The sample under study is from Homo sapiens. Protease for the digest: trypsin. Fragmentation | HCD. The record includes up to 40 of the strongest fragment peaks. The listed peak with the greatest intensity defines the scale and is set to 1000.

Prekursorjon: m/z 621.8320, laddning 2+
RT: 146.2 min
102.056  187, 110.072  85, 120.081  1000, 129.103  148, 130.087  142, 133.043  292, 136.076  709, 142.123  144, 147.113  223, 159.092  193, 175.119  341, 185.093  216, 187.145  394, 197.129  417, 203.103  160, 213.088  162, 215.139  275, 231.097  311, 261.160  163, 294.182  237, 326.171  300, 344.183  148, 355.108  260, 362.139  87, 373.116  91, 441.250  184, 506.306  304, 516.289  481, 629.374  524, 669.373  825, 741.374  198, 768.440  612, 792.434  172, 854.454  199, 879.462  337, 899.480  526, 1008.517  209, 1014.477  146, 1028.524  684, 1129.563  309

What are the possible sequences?
ITEMVYAIFR
Confidence: firm

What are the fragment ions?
[(120.081, "imm. F"), (669.373, "y5"), (136.076, "imm. Y"), (1028.524, "y8"), (768.440, "y6"), (899.480, "y7"), (197.129, "b2-H2O"), (187.145, "a2"), (175.119, "y1"), (231.097, "int(TE)"), (1129.563, "y9"), (506.306, "y4"), (326.171, "b3-H2O"), (215.139, "b2"), (102.056, "imm. E"), (261.160, "int(IF)"), (213.088, "int(TE-H2O)"), (203.103, "int(TE-CO)"), (344.183, "b3"), (362.139, "int(TEM)")]

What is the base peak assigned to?
m/z: 120.081 | Ion: imm. F | Description: the immonium ion of phenylalanine

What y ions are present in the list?
y1, y4, y5, y6, y7, y8 and y9.

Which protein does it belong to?
Lipopolysaccharide-responsive and beige-like anchor protein (LRBA, P50851), residues 886 to 895.

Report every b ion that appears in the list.
b2 and b3.